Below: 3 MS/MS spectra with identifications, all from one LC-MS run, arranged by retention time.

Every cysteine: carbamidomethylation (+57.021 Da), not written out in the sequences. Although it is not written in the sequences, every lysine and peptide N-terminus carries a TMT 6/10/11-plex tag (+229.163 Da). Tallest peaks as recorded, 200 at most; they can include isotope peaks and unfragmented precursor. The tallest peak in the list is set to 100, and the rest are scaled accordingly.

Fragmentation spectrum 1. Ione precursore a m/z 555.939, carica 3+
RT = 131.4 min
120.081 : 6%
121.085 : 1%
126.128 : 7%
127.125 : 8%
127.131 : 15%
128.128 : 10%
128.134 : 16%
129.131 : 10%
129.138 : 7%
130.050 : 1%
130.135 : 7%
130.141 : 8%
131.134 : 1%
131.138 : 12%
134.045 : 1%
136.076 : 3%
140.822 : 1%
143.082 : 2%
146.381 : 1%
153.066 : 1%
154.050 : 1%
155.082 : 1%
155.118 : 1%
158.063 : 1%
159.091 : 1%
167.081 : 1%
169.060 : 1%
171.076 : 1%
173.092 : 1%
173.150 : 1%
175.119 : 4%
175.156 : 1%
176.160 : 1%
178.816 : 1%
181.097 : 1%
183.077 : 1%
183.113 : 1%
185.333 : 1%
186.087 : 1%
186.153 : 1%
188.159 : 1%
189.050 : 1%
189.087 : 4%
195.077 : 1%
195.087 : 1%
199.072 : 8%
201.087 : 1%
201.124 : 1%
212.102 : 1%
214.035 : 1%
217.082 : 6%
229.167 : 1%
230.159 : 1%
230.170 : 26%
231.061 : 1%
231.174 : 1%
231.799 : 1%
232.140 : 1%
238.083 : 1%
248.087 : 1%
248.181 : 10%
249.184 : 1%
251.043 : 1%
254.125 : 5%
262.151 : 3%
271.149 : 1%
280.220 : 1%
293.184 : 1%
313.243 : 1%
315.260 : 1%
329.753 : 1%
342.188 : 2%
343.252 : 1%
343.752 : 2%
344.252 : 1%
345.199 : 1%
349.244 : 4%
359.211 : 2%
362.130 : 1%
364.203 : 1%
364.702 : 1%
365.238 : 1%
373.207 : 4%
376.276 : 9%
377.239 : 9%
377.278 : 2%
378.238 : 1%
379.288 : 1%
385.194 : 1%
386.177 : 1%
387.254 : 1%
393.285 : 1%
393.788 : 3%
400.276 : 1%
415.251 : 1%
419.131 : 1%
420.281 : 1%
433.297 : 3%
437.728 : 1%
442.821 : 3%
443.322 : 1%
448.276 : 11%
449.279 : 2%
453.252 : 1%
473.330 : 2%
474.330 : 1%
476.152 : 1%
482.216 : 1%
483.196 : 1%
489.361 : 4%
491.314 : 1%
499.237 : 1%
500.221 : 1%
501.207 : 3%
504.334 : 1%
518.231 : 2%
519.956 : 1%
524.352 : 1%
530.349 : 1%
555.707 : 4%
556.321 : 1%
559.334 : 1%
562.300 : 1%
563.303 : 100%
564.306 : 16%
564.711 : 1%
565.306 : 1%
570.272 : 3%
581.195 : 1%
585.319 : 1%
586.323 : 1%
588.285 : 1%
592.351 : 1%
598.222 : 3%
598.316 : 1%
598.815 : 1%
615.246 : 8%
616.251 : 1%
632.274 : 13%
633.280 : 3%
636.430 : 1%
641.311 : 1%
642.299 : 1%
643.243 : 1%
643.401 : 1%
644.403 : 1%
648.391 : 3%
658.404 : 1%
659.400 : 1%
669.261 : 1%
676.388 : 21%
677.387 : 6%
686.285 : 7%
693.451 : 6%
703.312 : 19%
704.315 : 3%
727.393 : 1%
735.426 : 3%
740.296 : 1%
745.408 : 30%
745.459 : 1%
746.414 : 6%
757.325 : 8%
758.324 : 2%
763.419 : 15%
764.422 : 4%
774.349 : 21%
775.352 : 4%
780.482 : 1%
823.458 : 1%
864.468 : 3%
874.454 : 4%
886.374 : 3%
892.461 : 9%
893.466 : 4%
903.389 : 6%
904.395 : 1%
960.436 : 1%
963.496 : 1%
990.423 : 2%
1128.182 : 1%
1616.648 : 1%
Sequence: FADLSEAANRNND
Posterior probability: 99%
Modified residues: only the fixed ones; Intensity explained: 77%; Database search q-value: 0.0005; Residues whose order the peaks leave open: none
Ion assignments: [(134.045, "y_1"), (248.087, "y_2"), (362.130, "y_3"), (518.231, "y_4"), (632.274, "y_5"), (703.312, "y_6"), (774.349, "y_7"), (903.389, "y_8"), (990.423, "y_9"), (377.239, "b_1"), (448.276, "b_2"), (563.303, "b_3"), (676.388, "b_4"), (763.419, "b_5"), (892.461, "b_6"), (963.496, "b_7"), (231.061, "y_2-NH3"), (500.221, "y_4-H2O"), (501.207, "y_4-NH3"), (615.246, "y_5-NH3"), (686.285, "y_6-NH3"), (757.325, "y_7-NH3"), (745.408, "b_5-H2O"), (874.454, "b_6-H2O"), (349.244, "a_1"), (420.281, "a_2"), (648.391, "a_4"), (735.426, "a_5"), (864.468, "a_6"), (143.082, "internal-AA"), (173.092, "internal-EA-CO"), (183.077, "internal-EA-H2O"), (183.113, "internal-LS-H2O"), (186.087, "internal-AN"), (189.087, "internal-SE-CO"), (199.072, "internal-SE-H2O"), (201.087, "internal-EA"), (201.124, "internal-LS"), (217.082, "internal-SE"), (271.149, "internal-NR"), (342.188, "internal-ANR"), (385.194, "internal-NRN"), (499.237, "internal-NRNN"), (120.081, "imm F"), (230.170, "whole tag"), (126.128, "reporter ion"), (127.125, "reporter ion"), (127.131, "reporter ion"), (128.128, "reporter ion"), (128.134, "reporter ion"), (129.131, "reporter ion"), (129.138, "reporter ion"), (130.135, "reporter ion"), (130.141, "reporter ion"), (131.134, "reporter ion"), (131.138, "reporter ion"), (121.085, "imm F isotope"), (231.174, "whole tag isotope"), (378.238, "b_1 isotope"), (449.279, "b_2 isotope"), (564.306, "b_3 isotope"), (565.306, "b_3 2nd isotope"), (616.251, "y_5-NH3 isotope"), (633.280, "y_5 isotope"), (677.387, "b_4 isotope"), (704.315, "y_6 isotope"), (746.414, "b_5-H2O isotope"), (758.324, "y_7-NH3 isotope"), (764.422, "b_5 isotope"), (775.352, "y_7 isotope"), (893.466, "b_6 isotope"), (904.395, "y_8 isotope")]

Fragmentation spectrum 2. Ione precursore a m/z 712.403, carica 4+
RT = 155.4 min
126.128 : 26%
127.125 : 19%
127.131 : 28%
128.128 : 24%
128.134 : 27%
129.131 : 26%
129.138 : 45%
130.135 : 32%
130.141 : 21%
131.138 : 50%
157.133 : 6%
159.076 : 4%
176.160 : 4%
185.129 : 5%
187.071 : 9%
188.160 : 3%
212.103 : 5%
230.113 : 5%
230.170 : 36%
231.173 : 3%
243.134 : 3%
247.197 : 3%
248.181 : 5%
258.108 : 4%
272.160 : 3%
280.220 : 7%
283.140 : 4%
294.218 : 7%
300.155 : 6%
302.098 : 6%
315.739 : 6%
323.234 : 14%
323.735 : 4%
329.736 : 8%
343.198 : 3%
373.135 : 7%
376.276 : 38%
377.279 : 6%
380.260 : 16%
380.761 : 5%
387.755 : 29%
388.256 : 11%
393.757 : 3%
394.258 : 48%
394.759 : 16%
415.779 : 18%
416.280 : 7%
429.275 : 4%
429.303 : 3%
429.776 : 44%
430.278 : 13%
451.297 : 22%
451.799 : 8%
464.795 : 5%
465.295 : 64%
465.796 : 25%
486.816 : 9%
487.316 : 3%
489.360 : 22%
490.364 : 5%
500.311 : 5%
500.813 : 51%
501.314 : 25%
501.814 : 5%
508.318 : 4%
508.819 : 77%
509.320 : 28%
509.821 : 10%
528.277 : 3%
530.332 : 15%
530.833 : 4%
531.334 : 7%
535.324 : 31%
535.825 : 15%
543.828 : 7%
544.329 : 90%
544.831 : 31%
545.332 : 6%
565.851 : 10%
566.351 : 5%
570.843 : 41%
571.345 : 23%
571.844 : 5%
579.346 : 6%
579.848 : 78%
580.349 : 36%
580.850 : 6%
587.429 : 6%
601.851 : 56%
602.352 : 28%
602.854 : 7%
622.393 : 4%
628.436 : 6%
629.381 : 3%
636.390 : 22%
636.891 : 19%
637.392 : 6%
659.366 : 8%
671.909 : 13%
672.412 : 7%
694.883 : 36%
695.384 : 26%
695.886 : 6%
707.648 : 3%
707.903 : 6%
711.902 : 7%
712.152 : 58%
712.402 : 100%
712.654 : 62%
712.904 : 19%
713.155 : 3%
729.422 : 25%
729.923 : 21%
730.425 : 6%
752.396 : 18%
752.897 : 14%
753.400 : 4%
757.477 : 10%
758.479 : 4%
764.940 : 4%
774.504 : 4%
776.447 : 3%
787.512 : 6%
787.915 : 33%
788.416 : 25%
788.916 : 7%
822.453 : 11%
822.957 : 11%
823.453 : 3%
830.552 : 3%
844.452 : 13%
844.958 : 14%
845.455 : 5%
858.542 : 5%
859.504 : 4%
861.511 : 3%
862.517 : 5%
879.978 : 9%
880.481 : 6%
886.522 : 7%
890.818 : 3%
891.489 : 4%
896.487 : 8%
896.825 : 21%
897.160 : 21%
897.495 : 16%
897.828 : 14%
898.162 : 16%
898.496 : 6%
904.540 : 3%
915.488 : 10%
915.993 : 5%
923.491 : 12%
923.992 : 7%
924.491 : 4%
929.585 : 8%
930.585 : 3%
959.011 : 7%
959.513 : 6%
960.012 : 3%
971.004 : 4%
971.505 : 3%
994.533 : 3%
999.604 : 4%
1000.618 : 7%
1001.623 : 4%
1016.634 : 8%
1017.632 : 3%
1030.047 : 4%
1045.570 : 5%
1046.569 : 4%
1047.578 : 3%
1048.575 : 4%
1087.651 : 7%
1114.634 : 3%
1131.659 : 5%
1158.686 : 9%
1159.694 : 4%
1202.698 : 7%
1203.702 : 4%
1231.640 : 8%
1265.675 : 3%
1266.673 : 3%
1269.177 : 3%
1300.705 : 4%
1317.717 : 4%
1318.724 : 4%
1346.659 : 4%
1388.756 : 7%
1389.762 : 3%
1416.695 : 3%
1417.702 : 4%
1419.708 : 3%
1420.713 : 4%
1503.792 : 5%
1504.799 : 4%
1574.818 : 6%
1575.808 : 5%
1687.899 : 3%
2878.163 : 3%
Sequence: KAEAAASALADADADLEERLK via the M+1 peak
Posterior probability: 99%
Modified residues: only the fixed ones; Intensity explained: 85%; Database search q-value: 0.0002; Residues whose order the peaks leave open: L16-E17
Ion assignments: [(376.276, "y_1"), (489.360, "y_2"), (323.234, "y_3 2+"), (774.504, "y_4"), (387.755, "y_4 2+"), (1016.634, "y_6"), (508.819, "y_6 2+"), (1131.659, "y_7"), (1202.698, "y_8"), (601.851, "y_8 2+"), (1317.717, "y_9"), (659.366, "y_9 2+"), (1388.756, "y_10"), (694.883, "y_10 2+"), (1503.792, "y_11"), (752.396, "y_11 2+"), (1574.818, "y_12"), (787.915, "y_12 2+"), (1687.899, "y_13"), (844.452, "y_13 2+"), (879.978, "y_14 2+"), (923.491, "y_15 2+"), (959.011, "y_16 2+"), (994.533, "y_17 2+"), (1030.047, "y_18 2+"), (587.429, "b_1"), (294.218, "b_1 2+"), (329.736, "b_2 2+"), (787.512, "b_3"), (394.258, "b_3 2+"), (858.542, "b_4"), (429.776, "b_4 2+"), (929.585, "b_5"), (465.295, "b_5 2+"), (1000.618, "b_6"), (500.813, "b_6 2+"), (1087.651, "b_7"), (544.329, "b_7 2+"), (1158.686, "b_8"), (579.848, "b_8 2+"), (636.390, "b_9 2+"), (671.909, "b_10 2+"), (729.422, "b_11 2+"), (764.940, "b_12 2+"), (822.453, "b_13 2+"), (915.488, "b_15 2+"), (628.436, "y_3-NH3"), (757.477, "y_4-NH3"), (886.522, "y_5-NH3"), (999.604, "y_6-NH3"), (500.311, "y_6-NH3 2+"), (1114.634, "y_7-NH3"), (1300.705, "y_9-NH3"), (535.324, "b_7-H2O 2+"), (570.843, "b_8-H2O 2+"), (830.552, "a_4"), (707.648, "prec-H2O 4+"), (707.903, "prec-NH3 4+"), (712.152, "prec 4+"), (157.133, "internal-AL-CO"), (159.076, "internal-AS"), (185.129, "internal-AL"), (187.071, "internal-AD"), (212.103, "internal-AAS-H2O"), (230.113, "internal-AAS"), (243.134, "internal-LE"), (258.108, "internal-ADA"), (272.160, "internal-SAL"), (300.155, "internal-LAD"), (302.098, "internal-DAD"), (343.198, "internal-ASAL"), (373.135, "internal-ADAD"), (528.277, "internal-LEER"), (230.170, "whole tag"), (126.128, "reporter ion"), (127.125, "reporter ion"), (127.131, "reporter ion"), (128.128, "reporter ion"), (128.134, "reporter ion"), (129.131, "reporter ion"), (129.138, "reporter ion"), (130.135, "reporter ion"), (130.141, "reporter ion"), (131.138, "reporter ion"), (231.173, "whole tag isotope"), (323.735, "y_3 2+ isotope"), (377.279, "y_1 isotope"), (388.256, "y_4 2+ isotope"), (394.759, "b_3 2+ isotope"), (430.278, "b_4 2+ isotope"), (465.796, "b_5 2+ isotope"), (490.364, "y_2 isotope"), (501.314, "b_6 2+ isotope"), (501.814, "b_6 2+ 2nd isotope"), (509.320, "y_6 2+ isotope"), (509.821, "y_6 2+ 2nd isotope"), (535.825, "b_7-H2O 2+ isotope"), (544.831, "b_7 2+ isotope"), (545.332, "b_7 2+ 2nd isotope"), (571.345, "b_8-H2O 2+ isotope"), (571.844, "b_8-H2O 2+ 2nd isotope"), (580.349, "b_8 2+ isotope"), (580.850, "b_8 2+ 2nd isotope"), (602.352, "y_8 2+ isotope"), (602.854, "y_8 2+ 2nd isotope"), (636.891, "b_9 2+ isotope"), (637.392, "b_9 2+ 2nd isotope"), (672.412, "b_10 2+ isotope"), (695.384, "y_10 2+ isotope"), (695.886, "y_10 2+ 2nd isotope"), (712.402, "prec 4+ isotope"), (712.654, "prec 4+ 2nd isotope"), (712.904, "prec 4+ 3rd isotope"), (729.923, "b_11 2+ isotope"), (730.425, "b_11 2+ 2nd isotope"), (752.897, "y_11 2+ isotope"), (753.400, "y_11 2+ 2nd isotope"), (758.479, "y_4-NH3 isotope"), (788.416, "y_12 2+ isotope"), (788.916, "y_12 2+ 2nd isotope"), (822.957, "b_13 2+ isotope"), (823.453, "b_13 2+ 2nd isotope"), (844.958, "y_13 2+ isotope"), (845.455, "y_13 2+ 2nd isotope"), (880.481, "y_14 2+ isotope"), (915.993, "b_15 2+ isotope"), (923.992, "y_15 2+ isotope"), (924.491, "y_15 2+ 2nd isotope"), (930.585, "b_5 isotope"), (959.513, "y_16 2+ isotope"), (960.012, "y_16 2+ 2nd isotope"), (1001.623, "b_6 isotope"), (1017.632, "y_6 isotope"), (1159.694, "b_8 isotope"), (1203.702, "y_8 isotope"), (1318.724, "y_9 isotope"), (1389.762, "y_10 isotope"), (1504.799, "y_11 isotope"), (1575.808, "y_12 isotope")]

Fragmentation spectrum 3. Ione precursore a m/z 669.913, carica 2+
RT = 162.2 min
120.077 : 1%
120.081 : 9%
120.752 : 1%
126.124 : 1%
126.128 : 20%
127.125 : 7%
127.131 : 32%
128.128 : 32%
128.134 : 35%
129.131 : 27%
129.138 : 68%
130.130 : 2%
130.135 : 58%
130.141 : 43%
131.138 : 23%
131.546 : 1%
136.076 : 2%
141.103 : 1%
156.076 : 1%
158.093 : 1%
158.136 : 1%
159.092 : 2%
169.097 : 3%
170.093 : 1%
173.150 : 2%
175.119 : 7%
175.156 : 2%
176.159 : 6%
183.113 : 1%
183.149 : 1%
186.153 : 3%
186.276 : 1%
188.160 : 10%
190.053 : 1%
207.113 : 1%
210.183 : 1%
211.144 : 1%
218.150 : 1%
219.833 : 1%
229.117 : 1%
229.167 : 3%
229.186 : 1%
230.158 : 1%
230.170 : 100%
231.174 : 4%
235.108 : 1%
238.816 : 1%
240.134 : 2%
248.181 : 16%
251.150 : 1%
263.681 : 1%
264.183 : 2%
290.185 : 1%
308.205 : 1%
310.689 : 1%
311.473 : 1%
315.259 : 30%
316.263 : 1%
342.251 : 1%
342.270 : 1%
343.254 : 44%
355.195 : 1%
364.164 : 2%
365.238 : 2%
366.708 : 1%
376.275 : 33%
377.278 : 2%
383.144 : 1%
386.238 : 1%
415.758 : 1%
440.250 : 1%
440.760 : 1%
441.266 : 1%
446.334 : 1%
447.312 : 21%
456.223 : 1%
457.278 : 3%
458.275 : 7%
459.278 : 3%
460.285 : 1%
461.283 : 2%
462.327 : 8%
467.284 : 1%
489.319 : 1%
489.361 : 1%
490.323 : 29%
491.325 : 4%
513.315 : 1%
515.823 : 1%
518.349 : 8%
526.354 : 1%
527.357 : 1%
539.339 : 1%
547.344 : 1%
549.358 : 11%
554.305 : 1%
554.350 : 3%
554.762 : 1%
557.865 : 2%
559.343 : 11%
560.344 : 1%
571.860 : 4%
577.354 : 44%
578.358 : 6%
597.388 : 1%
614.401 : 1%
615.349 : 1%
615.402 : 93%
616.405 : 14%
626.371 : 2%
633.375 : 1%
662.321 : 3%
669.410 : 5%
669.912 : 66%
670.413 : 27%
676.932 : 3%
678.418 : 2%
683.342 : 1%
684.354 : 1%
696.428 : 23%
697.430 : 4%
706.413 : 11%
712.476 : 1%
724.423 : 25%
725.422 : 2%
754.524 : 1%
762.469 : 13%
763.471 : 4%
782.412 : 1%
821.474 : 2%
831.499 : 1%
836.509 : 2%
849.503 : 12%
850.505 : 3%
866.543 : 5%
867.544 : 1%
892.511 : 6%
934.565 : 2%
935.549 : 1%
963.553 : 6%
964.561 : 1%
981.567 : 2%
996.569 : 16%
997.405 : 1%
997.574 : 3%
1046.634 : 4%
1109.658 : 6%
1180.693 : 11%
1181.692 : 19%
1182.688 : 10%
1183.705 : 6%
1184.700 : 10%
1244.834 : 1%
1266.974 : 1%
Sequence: LFSFPAAK
Posterior probability: 99%
Modified residues: only the fixed ones; Intensity explained: 82%; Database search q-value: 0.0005; Residues whose order the peaks leave open: none
Ion assignments: [(376.275, "y_1"), (447.312, "y_2"), (518.349, "y_3"), (615.402, "y_4"), (308.205, "y_4 2+"), (762.469, "y_5"), (849.503, "y_6"), (996.569, "y_7"), (343.254, "b_1"), (490.323, "b_2"), (577.354, "b_3"), (724.423, "b_4"), (821.474, "b_5"), (892.511, "b_6"), (963.553, "b_7"), (597.388, "y_4-H2O"), (831.499, "y_6-H2O"), (559.343, "b_3-H2O"), (706.413, "b_4-H2O"), (315.259, "a_1"), (462.327, "a_2"), (549.358, "a_3"), (696.428, "a_4"), (935.549, "a_7"), (669.912, "prec 2+"), (141.103, "internal-PA-CO"), (169.097, "internal-PA"), (207.113, "internal-FS-CO"), (235.108, "internal-FS"), (240.134, "internal-PAA"), (120.081, "imm F"), (230.170, "whole tag"), (126.124, "reporter ion"), (126.128, "reporter ion"), (127.125, "reporter ion"), (127.131, "reporter ion"), (128.128, "reporter ion"), (128.134, "reporter ion"), (129.131, "reporter ion"), (129.138, "reporter ion"), (130.130, "reporter ion"), (130.135, "reporter ion"), (130.141, "reporter ion"), (131.138, "reporter ion"), (231.174, "whole tag isotope"), (316.263, "a_1 isotope"), (377.278, "y_1 isotope"), (491.325, "b_2 isotope"), (560.344, "b_3-H2O isotope"), (578.358, "b_3 isotope"), (616.405, "y_4 isotope"), (670.413, "prec 2+ isotope"), (697.430, "a_4 isotope"), (725.422, "b_4 isotope"), (763.471, "y_5 isotope"), (850.505, "y_6 isotope"), (964.561, "b_7 isotope"), (997.574, "y_7 isotope")]

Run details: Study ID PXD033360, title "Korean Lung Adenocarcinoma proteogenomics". Source species: Homo sapiens. Sample conditions: material: lung tissue; clinical group: never-smoker lung adenocarcinoma without EGFR or ALK alteration; extract: tryptic peptides, high-pH reversed-phase fraction, global proteome; fraction: 9. The protein sample was treated with trypsin for digestion. Mass spectrometer: Q Exactive. Fragmentation method: HCD.